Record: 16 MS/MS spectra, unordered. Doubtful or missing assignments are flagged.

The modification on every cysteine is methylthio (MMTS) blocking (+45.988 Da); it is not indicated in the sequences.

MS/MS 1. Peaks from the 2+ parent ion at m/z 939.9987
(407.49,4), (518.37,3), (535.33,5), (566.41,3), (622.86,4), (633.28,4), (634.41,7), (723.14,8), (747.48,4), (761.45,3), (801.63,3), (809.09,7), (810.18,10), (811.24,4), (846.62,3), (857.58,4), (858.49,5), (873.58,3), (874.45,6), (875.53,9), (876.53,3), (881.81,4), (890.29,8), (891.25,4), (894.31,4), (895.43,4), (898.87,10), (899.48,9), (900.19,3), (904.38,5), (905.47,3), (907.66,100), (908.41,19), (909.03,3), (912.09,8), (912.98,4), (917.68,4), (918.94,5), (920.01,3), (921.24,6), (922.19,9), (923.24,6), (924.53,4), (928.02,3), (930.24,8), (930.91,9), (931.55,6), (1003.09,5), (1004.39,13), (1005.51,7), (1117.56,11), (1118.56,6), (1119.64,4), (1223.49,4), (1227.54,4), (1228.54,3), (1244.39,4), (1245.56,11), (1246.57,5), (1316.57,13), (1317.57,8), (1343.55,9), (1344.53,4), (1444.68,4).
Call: M(ox)NGDKAQIEQIVQFLK isolated at M+1 (prob. 0.99)
Calculated monoisotopic mass: 1876.9717 Da | Explained intensity: 32% | Cleavages seen: 10 of 15 | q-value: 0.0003
Labelled peaks:
- y(4), 535.33
- y(5), 634.41
- y(6), 747.48
- y(7), 875.53
- y(8), 1004.39
- y(9), 1117.56
- y(10), 1245.56
- y(11), 1316.57
- y(12), 1444.68
- b(6), 633.28
- b(8), 874.45
- b(11), 1244.39
- b(12), 1343.55
- b(14)^2, 810.18
- y(7)-17, 858.49
- y(7) M+1, 876.53
- y(8) M+1, 1005.51
- y(9) M+1, 1118.56
- y(10) M+1, 1246.57
- y(11) M+1, 1317.57
- b(12) M+1, 1344.53

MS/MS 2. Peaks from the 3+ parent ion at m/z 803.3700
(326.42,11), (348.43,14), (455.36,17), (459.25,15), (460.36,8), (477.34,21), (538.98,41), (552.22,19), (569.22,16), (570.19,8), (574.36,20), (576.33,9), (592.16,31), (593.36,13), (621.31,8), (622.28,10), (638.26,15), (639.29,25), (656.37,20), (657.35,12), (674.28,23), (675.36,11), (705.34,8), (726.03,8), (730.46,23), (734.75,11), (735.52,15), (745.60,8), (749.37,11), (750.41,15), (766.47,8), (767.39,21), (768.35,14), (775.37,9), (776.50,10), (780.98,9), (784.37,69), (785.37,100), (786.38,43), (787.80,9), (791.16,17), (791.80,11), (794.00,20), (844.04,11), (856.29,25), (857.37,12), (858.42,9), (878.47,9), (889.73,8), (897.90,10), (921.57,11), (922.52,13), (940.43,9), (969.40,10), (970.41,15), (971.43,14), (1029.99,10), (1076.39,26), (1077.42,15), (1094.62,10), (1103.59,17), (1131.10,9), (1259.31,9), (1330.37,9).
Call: SLFSESSSIDGCAPTQQIQSFK isolated at M+2 (prob. 0.90)
Calculated monoisotopic mass: 2405.0879 Da | Explained intensity: 20% | Cleavages seen: 8 of 21 | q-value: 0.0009
Labelled peaks:
- y(5), 622.28
- y(6), 750.41
- y(9), 1076.39
- y(9)^2, 538.98
- y(10)^2, 574.36
- y(13)^2, 734.75
- y(14)^2, 791.80
- y(19)^2, 1029.99
- y(20)^2, 1103.59
- b(12), 1259.31
- b(13), 1330.37
- b(12)-18^2, 621.31
- y(7) or y(16)^2, 878.47
- y(9) M+1, 1077.42

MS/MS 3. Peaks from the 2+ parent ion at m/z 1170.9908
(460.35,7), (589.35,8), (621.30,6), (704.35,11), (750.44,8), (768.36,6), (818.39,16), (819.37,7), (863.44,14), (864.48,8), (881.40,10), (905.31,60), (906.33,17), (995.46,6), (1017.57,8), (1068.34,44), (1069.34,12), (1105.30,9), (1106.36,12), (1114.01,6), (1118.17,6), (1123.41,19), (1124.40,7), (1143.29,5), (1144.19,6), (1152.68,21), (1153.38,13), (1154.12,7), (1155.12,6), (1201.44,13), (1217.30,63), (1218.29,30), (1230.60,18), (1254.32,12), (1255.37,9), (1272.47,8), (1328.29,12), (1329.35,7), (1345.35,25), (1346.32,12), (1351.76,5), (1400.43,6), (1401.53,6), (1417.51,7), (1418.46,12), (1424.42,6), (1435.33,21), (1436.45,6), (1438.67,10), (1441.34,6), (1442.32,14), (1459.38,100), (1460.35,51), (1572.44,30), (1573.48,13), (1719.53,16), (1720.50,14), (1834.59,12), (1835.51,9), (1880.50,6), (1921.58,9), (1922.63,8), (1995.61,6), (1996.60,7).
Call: GFTLSDFINQCYSNDEDLGR isolated at M+1 (prob. 0.75); GFTLSDFINQCYSN(deam)DEDLGR (prob. 0.10)
The extra dalton could be deamidation or an isotope peak.
Labelled peaks for the first candidate:
- y(5), 589.35
- y(6), 704.35
- y(7), 818.39
- y(8), 905.31
- y(9), 1068.34
- y(10), 1217.30
- y(11), 1345.35
- y(12), 1459.38
- y(13), 1572.44
- y(14), 1719.53
- y(15), 1834.59
- y(16), 1921.58
- b(6), 621.30
- b(7), 768.36
- b(8), 881.40
- b(9), 995.46
- b(10), 1123.41
- b(11), 1272.47
- b(12), 1435.33
- b(16), 1880.50
- b(17), 1995.61
- y(11)-17, 1328.29
- y(12)-18, 1441.34
- y(12)-17, 1442.32
- b(8)-18, 863.44
- b(10)-18, 1105.30
- b(10)-17, 1106.36
- b(11)-18, 1254.32
- b(12)-18, 1417.51
- b(12)-17, 1418.46
- y(7) M+1, 819.37
- b(8)-18 M+1, 864.48
- y(8) M+1, 906.33
- y(9) M+1, 1069.34
- b(10) M+1, 1124.40
- y(10) M+1, 1218.29
- y(11)-17 M+1, 1329.35
- y(11) M+1, 1346.32
- b(12) M+1, 1436.45
- y(12) M+1, 1460.35
- y(13) M+1, 1573.48
- y(14) M+1, 1720.50
- y(15) M+1, 1835.51
- y(16) M+1, 1922.63
- b(17) M+1, 1996.60

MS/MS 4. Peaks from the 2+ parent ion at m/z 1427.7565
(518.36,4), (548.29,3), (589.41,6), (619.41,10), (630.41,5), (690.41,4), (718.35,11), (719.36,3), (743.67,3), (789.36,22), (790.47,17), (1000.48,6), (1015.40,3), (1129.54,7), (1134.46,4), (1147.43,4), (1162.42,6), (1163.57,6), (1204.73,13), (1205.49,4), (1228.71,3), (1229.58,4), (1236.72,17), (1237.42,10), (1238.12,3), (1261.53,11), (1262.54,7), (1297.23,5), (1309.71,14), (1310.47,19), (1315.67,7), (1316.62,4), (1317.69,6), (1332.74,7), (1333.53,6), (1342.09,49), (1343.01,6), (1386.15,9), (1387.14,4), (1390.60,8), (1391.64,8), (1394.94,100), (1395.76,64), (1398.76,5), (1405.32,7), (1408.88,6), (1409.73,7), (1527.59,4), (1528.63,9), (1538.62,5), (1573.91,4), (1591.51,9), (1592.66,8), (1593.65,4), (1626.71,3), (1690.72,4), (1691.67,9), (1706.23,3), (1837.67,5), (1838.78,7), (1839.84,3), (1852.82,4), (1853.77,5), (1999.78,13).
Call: VAPIHAEAPEFVEM(ox)SVEQEILVTGIK isolated at M+2 (prob. 0.99)
Calculated monoisotopic mass: 2851.4677 Da | Explained intensity: 32% | Cleavages seen: 14 of 25 | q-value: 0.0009
Labelled peaks:
- y(6), 630.41
- y(9), 1000.48
- y(10), 1129.54
- y(11), 1228.71
- y(12), 1315.67
- y(15), 1690.72
- y(22)^2, 1236.72
- y(24)^2, 1342.09
- b(5), 518.36
- b(7), 718.35
- b(8), 789.36
- b(10), 1015.40
- b(11), 1162.42
- b(12), 1261.53
- b(13), 1390.60
- b(17), 1852.82
- a(7), 690.41
- a(11), 1134.46
- b(7) M+1, 719.36
- b(12) M+1, 1262.54
- y(12) M+1, 1316.62
- b(13) M+1, 1391.64
- b(17) M+1, 1853.77

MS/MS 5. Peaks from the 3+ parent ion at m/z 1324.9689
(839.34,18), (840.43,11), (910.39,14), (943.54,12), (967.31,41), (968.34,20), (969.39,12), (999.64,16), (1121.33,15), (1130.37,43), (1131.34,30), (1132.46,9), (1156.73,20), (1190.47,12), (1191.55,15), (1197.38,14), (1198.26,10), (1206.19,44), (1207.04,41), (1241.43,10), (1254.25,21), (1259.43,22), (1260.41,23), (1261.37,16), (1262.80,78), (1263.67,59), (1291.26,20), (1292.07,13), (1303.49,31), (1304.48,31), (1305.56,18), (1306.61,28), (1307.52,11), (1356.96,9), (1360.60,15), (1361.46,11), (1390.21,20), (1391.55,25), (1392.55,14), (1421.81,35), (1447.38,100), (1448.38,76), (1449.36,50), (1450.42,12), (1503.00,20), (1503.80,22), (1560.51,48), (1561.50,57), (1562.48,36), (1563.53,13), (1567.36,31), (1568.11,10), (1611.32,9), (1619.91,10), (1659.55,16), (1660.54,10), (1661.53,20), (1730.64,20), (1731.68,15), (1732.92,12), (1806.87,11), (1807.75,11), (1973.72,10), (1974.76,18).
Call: YTDKLLGCHIIGPGAGELIN(deam)EAVLGMEYGASCEDIAR isolated at M+1 (prob. 0.80); YTDKLLGCHIIGPGAGELINEAVLGMEYGASCEDIAR isolated at M+2 (prob. 0.10)
The extra dalton could be deamidation or an isotope peak.
Labelled peaks for the first candidate:
- y(7), 839.34
- y(8), 910.39
- y(9), 967.31
- y(10), 1130.37
- y(11), 1259.43
- y(13), 1447.38
- y(14), 1560.51
- y(15), 1659.55
- y(16), 1730.64
- y(18), 1974.76
- y(25)^2, 1306.61
- y(27)^2, 1391.55
- y(31)^2, 1619.91
- b(10), 1190.47
- b(11), 1303.49
- b(12), 1360.60
- b(19)^2, 999.64
- b(21)^2, 1121.33
- b(24)^2, 1262.80
- b(26)^2, 1356.96
- b(27)^2, 1421.81
- b(28)^2, 1503.00
- b(30)^2, 1567.36
- y(11)-18, 1241.43
- b(24)-18^2, 1254.25
- y(7) M+1, 840.43
- y(9) M+1, 968.34
- y(10) M+1, 1131.34
- b(11) M+1, 1304.48
- b(12) M+1, 1361.46
- y(14) M+1, 1561.50
- y(15) M+1, 1660.54
- y(16) M+1, 1731.68

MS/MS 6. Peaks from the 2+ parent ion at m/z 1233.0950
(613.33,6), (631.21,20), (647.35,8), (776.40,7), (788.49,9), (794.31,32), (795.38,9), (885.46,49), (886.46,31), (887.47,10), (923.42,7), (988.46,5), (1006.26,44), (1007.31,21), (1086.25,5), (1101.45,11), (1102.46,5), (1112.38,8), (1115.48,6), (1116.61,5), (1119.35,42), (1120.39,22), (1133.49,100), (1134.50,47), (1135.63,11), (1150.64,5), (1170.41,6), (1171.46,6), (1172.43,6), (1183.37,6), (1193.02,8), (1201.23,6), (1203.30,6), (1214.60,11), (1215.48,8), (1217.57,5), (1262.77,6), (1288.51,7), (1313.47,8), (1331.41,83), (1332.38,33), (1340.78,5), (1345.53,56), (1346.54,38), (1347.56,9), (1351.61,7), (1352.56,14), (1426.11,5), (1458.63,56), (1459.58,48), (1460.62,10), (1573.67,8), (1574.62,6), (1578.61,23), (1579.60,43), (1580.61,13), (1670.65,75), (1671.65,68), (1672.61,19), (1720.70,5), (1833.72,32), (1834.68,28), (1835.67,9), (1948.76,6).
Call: KEEEDYPDLPDPLEFTTGLQK isolated at M+1 (prob. 0.95)
Calculated monoisotopic mass: 2463.1693 Da | Explained intensity: 65% | Cleavages seen: 9 of 20 | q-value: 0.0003
Labelled peaks:
- y(6), 647.35
- y(7), 794.31
- y(8), 923.42
- y(10), 1133.49
- y(12), 1345.53
- y(13), 1458.63
- y(14), 1573.67
- y(16), 1833.72
- y(17), 1948.76
- b(5), 631.21
- b(8), 1006.26
- b(9), 1119.35
- b(11), 1331.41
- y(7)-18, 776.40
- y(10)-18, 1115.48
- b(9)-18, 1101.45
- b(11)-18, 1313.47
- y(15) or b(14), 1670.65
- y(7) M+1, 795.38
- b(8) M+1, 1007.31
- y(10)-18 M+1, 1116.61
- b(9) M+1, 1120.39
- y(10) M+1, 1134.50
- b(11) M+1, 1332.38
- y(12) M+1, 1346.54
- y(13) M+1, 1459.58
- y(14) M+1, 1574.62
- y(16) M+1, 1834.68

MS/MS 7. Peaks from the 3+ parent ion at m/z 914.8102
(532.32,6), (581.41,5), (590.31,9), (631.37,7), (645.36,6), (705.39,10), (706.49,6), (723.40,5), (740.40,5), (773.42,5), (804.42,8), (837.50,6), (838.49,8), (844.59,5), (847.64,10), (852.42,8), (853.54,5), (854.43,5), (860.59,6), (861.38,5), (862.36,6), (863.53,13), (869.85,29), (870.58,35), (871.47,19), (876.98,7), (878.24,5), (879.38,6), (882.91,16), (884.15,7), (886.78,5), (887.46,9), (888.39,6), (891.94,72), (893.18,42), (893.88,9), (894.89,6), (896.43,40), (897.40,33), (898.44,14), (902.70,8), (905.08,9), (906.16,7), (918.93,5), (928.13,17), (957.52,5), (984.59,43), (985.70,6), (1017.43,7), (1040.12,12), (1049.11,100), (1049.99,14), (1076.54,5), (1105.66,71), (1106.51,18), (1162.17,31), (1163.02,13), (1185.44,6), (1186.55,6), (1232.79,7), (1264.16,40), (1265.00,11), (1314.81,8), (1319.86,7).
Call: ITGM(ox)LLEIENAELLHMLVDNESLK isolated at M+1 (prob. 0.99)
Calculated monoisotopic mass: 2740.4027 Da | Explained intensity: 43% | Cleavages seen: 13 of 23 | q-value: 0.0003
Labelled peaks:
- y(5), 590.31
- y(6), 705.39
- y(7), 804.42
- y(10), 1185.44
- y(15)^2, 863.53
- y(16)^2, 928.13
- y(17)^2, 984.59
- y(18)^2, 1049.11
- y(19)^2, 1105.66
- y(20)^2, 1162.17
- y(22)^2, 1264.16
- y(23)^2, 1314.81
- b(5), 532.32
- b(6), 645.36
- b(8), 887.46
- b(15)^2, 847.64
- b(19)^2, 1076.54
- y(18)-18^2, 1040.12
- b(8) M+1, 888.39
- y(10) M+1, 1186.55

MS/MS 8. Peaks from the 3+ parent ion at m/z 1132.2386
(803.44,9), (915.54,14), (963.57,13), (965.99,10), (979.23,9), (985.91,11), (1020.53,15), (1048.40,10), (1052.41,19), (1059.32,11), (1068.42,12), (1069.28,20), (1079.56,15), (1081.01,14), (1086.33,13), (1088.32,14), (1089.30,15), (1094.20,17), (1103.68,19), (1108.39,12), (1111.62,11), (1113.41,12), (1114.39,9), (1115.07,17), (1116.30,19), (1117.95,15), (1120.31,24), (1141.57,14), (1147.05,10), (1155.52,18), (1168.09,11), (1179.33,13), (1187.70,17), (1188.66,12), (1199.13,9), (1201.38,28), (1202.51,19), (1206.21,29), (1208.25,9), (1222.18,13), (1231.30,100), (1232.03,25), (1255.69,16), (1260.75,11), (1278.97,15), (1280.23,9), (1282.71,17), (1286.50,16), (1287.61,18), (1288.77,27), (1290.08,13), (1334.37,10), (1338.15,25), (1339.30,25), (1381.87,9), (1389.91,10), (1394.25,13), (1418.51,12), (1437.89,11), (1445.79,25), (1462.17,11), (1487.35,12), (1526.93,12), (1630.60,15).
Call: IGLGYSQTISPGVTIYLSTQLDGQNFNQGGHK isolated at M+1 (prob. 0.90)
Calculated monoisotopic mass: 3392.7001 Da | Explained intensity: 29% | Cleavages seen: 8 of 31
Labelled peaks:
- y(10), 1086.33
- y(11), 1201.38
- y(15), 1630.60
- y(22)^2, 1187.70
- y(23)^2, 1231.30
- y(24)^2, 1287.61
- y(25)^2, 1338.15
- y(27)^2, 1445.79
- b(10), 1020.53
- b(9)-18, 915.54
- b(13)-18, 1255.69
- y(11) M+1, 1202.51

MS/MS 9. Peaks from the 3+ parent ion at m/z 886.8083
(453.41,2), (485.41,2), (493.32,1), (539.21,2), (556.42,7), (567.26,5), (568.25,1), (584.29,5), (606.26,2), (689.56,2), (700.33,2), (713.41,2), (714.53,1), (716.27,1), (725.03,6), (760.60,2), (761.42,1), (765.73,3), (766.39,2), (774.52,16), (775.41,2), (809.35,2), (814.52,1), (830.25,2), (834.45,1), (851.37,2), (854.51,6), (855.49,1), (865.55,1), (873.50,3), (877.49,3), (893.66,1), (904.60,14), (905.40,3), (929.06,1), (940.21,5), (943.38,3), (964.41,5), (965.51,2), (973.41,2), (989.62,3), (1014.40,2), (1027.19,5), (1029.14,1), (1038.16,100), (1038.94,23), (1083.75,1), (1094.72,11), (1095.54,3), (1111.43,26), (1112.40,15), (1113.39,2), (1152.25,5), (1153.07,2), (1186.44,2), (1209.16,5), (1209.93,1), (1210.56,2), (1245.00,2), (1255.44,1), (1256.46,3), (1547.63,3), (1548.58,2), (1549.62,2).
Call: VAANDLPVAPAGPGPVVPAETPEVVAAK plus a sodium ion in place of a proton (+21.982 Da), site not determined (prob. 0.85)
Labelled peaks:
- y(7), 713.41
- y(9), 943.38
- y(11), 1111.43
- y(11)^2, 556.42
- y(12), 1210.56
- y(17)^2, 809.35
- y(22)^2, 1027.19
- y(24)^2, 1152.25
- y(25)^2, 1209.16
- b(6), 606.26
- b(9), 873.50
- b(16)^2, 725.03
- b(17), 1547.63
- b(17)^2, 774.52
- b(21)^2, 973.41
- b(27)^2, 1256.46
- b(21)-18^2, 964.41
- y(11) M+1, 1112.40
- b(17) M+1, 1548.58

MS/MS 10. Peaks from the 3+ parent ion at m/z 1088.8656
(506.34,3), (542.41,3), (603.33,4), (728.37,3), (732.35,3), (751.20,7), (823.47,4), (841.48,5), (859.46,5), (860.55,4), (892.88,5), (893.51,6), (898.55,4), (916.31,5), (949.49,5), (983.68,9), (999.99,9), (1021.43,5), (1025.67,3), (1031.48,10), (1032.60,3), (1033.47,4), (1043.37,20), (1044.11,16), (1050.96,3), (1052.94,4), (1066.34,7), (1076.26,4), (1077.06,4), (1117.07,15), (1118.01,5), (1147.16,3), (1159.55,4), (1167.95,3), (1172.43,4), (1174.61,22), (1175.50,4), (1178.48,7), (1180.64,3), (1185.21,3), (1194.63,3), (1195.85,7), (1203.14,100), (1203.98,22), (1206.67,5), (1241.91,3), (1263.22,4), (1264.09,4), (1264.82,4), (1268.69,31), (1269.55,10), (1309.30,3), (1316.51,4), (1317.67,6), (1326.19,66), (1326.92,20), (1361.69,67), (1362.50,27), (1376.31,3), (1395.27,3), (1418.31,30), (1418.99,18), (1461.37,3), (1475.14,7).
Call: TTILLADMGDFSTINAVYSENFKEPYPAR isolated at M+1 (prob. 0.90)
Calculated monoisotopic mass: 3262.5856 Da | Explained intensity: 62% | Cleavages seen: 15 of 28
Labelled peaks:
- y(4), 506.34
- y(5), 603.33
- y(6), 732.35
- y(16)^2, 949.49
- y(17)^2, 999.99
- y(18)^2, 1043.37
- y(19)^2, 1117.07
- y(20)^2, 1174.61
- y(21)^2, 1203.14
- y(22)^2, 1268.69
- y(23)^2, 1326.19
- y(24)^2, 1361.69
- y(25)^2, 1418.31
- y(26)^3, 983.68
- b(5), 542.41
- b(7), 728.37
- b(8), 859.46
- b(10), 1031.48
- b(11), 1178.48
- b(26)^2, 1461.37
- b(8)-18, 841.48
- b(9)-18, 898.55
- b(10) M+1, 1032.60

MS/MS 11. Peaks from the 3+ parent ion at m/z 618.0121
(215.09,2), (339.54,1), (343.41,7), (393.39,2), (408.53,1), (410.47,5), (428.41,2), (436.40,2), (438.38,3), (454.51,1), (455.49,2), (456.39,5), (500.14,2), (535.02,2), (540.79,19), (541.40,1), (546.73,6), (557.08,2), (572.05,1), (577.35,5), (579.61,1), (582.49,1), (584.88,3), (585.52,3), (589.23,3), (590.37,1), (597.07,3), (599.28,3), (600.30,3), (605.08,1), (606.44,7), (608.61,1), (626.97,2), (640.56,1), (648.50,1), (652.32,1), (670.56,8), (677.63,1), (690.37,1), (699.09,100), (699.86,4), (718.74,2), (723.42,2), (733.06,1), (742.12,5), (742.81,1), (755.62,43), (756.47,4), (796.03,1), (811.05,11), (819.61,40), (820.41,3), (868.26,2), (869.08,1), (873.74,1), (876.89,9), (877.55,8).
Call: VN(deam)QIGSVTESIAAHLLAK (prob. 0.60); VNQIGSVTESIAAHLLAK isolated at M+1 (prob. 0.30); VNQ(deam)IGSVTESIAAHLLAK (prob. 0.05)
Labelled peaks for the first candidate:
- y(7), 723.42
- y(11)^2, 577.35
- y(12)^2, 626.97
- y(13)^2, 670.56
- y(14)^2, 699.09
- y(15)^2, 755.62
- y(16)^2, 819.61
- y(17)^2, 876.89
- b(2), 215.09
- b(3), 343.41
- b(4), 456.39
- b(6), 600.30
- y(16)-18^3, 540.79
- b(4)-18, 438.38

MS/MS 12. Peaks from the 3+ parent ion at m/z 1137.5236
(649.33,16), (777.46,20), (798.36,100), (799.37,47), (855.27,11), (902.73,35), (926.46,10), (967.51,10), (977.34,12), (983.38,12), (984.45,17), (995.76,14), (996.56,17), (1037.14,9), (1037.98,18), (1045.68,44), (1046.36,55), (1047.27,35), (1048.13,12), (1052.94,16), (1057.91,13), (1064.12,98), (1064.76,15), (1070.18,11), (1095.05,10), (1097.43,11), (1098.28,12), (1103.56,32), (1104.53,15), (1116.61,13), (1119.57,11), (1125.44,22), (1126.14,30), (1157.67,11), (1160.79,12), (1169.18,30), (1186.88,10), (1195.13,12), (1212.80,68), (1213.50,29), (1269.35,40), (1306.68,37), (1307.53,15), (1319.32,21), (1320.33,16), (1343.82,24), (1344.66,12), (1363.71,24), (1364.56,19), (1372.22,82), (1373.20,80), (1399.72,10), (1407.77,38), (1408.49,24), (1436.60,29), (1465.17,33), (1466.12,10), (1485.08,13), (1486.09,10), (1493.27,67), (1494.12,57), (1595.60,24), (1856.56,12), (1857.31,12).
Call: GYGFGGGAGCLSMDTGEHLGNTALNGKPGGAQNVR isolated at M+1 (prob. 0.85)
Calculated monoisotopic mass: 3408.5398 Da | Explained intensity: 60% | Cleavages seen: 20 of 34
Labelled peaks:
- y(8), 798.36
- y(9), 926.46
- y(10), 983.38
- y(11), 1097.43
- y(16)^2, 777.46
- y(18)^2, 902.73
- y(20)^2, 995.76
- y(22)^2, 1103.56
- y(23)^2, 1169.18
- y(24)^2, 1212.80
- y(25)^2, 1269.35
- y(26)^2, 1343.82
- y(27)^2, 1372.22
- y(28)^2, 1407.77
- y(29)^2, 1436.60
- y(30)^2, 1465.17
- y(31)^2, 1493.27
- y(33)^2, 1595.60
- y(33)^3, 1064.12
- b(14), 1319.32
- b(19), 1856.56
- b(22)^2, 1064.76
- b(27)^2, 1306.68
- y(21)-18^2, 1037.14
- b(8)-18, 649.33
- b(10)-18, 855.27
- y(21)^2 or b(33)^3, 1046.36
- y(8) M+1, 799.37
- b(14) M+1, 1320.33

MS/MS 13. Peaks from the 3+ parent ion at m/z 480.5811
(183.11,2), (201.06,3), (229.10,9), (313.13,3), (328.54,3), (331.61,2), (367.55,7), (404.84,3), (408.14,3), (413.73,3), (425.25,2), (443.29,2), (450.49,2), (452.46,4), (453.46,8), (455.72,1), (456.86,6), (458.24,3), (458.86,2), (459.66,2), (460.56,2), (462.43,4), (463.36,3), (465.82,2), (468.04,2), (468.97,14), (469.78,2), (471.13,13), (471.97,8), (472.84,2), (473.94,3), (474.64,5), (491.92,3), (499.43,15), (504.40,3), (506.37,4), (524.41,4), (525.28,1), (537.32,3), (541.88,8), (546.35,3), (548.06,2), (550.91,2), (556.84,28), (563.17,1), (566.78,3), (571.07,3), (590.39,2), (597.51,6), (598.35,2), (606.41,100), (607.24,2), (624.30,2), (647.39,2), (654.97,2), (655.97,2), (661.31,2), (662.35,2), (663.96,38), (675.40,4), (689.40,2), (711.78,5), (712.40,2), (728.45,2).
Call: IDVN(deam)GNNAHPLFK (prob. 0.98)
Calculated monoisotopic mass: 1438.7205 Da | Error: +0.7 ppm | Explained intensity: 58% | Cleavages seen: 8 of 12 | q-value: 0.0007
Labelled peaks:
- y(4), 504.40
- y(6), 712.40
- y(7)^2, 413.73
- y(8)^2, 471.13
- y(9)^2, 499.43
- y(10)^2, 556.84
- y(11)^2, 606.41
- y(12)^2, 663.96
- b(2), 229.10
- b(4), 443.29
- b(9)^2, 468.97

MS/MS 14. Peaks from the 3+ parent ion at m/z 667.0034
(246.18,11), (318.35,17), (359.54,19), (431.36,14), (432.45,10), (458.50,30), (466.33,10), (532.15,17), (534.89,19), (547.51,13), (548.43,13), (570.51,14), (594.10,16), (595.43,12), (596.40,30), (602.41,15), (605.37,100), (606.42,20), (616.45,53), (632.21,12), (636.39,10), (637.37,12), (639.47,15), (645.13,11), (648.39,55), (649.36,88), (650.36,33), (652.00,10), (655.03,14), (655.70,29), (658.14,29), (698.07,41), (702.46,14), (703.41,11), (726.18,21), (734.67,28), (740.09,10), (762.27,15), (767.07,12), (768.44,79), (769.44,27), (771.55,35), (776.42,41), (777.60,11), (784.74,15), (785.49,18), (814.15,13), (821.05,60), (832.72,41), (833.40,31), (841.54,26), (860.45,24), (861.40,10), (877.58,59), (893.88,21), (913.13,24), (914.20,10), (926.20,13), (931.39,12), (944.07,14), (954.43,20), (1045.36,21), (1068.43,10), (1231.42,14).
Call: MWITN(deam)GGVANWYFVLAR (prob. 0.90)
Calculated monoisotopic mass: 1997.9822 Da | Error: +3.1 ppm | Explained intensity: 53% | Cleavages seen: 12 of 16 | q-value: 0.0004
Labelled peaks:
- y(2), 246.18
- y(4), 458.50
- y(5), 605.37
- y(6), 768.44
- y(7), 954.43
- y(8), 1068.43
- y(8)^2, 534.89
- y(9)^2, 570.51
- y(11)^2, 648.39
- y(13)^2, 734.67
- y(15)^2, 841.54
- b(4), 532.15
- b(8), 860.45
- b(9), 931.39
- b(9)^2, 466.33
- b(10), 1045.36
- b(11), 1231.42
- b(11)^2, 616.45
- b(12)^2, 698.07
- b(13)^2, 771.55
- b(14)^2, 821.05
- b(15)^2, 877.58
- b(16)^2, 913.13
- y(5) M+1, 606.42
- y(6) M+1, 769.44
- b(8) M+1, 861.40

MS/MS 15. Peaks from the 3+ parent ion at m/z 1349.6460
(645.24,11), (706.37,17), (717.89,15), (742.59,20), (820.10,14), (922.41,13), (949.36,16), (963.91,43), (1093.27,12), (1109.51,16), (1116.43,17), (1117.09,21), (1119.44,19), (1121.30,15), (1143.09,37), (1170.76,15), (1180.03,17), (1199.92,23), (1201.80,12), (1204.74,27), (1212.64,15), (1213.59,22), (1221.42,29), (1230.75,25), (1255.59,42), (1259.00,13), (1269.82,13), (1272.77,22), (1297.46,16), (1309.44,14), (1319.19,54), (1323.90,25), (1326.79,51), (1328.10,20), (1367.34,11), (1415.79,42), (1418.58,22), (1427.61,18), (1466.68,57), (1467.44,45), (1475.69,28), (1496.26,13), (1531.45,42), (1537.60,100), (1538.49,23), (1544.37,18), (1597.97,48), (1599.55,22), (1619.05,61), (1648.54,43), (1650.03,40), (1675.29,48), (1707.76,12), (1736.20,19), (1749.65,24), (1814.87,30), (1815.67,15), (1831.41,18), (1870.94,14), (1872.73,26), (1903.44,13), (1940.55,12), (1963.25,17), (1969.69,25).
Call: NFGVPNNEIQVAQGSYSYTGPDGIPVQVTYVADEGGFR isolated at M+1 (prob. 0.55)
Labelled peaks:
- y(11), 1213.59
- y(14), 1537.60
- y(16), 1707.76
- y(21)^2, 1121.30
- y(29)^2, 1531.45
- y(34)^2, 1814.87
- b(11), 1212.64
- b(28)^2, 1466.68
- b(31)^2, 1648.54
- y(14) M+1, 1538.49

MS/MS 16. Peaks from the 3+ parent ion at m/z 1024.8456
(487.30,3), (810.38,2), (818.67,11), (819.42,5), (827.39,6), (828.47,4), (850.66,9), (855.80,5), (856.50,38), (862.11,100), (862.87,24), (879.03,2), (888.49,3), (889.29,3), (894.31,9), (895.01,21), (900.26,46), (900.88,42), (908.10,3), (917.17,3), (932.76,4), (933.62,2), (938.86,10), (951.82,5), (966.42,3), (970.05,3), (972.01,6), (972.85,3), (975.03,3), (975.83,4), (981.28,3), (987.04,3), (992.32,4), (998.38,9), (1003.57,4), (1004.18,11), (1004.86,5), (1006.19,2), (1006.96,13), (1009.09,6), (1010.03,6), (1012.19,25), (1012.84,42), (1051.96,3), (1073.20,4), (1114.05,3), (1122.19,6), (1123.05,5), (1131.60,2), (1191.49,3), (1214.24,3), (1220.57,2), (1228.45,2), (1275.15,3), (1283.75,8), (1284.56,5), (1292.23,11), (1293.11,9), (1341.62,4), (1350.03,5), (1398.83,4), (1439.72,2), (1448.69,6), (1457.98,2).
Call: KKDDQGHVQGQGRPQNAGQGRPQN(deam)AGQGR isolated at M+2 (prob. 0.20); KKDDQGHVQGQGRPQN(deam)AGQGRPQNAGQGR isolated at M+2 (prob. 0.15); KKDDQGHVQGQGRPQNAGQGRPQNAGQGR isolated at M+3 (prob. 0.10); KKDDQGHVQGQGRPQ(deam)NAGQGRPQNAGQGR isolated at M+2 (prob. 0.05)
The extra dalton could be deamidation or an isotope peak.
Labelled peaks for the first candidate:
- y(16)^2, 818.67
- y(22)^2, 1131.60
- y(26)^3, 900.88
- y(27)^3, 938.86
- b(4), 487.30
- b(21)^2, 1122.19
- b(24)^2, 1292.23
- b(28)^2, 1448.69
- b(24)^3 or y(25)^3, 862.11
- b(19)-17^2 or b(19)-18^2, 1006.96

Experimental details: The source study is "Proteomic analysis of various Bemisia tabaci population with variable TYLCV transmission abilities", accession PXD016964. Source organism: Bemisia tabaci. Sample details: material: whole adult insects; medium: cotton seedlings. The proteins were cleaved with trypsin. Data acquired on LTQ Orbitrap Velos. MS2 resolution: low (0.5 m/z tolerance).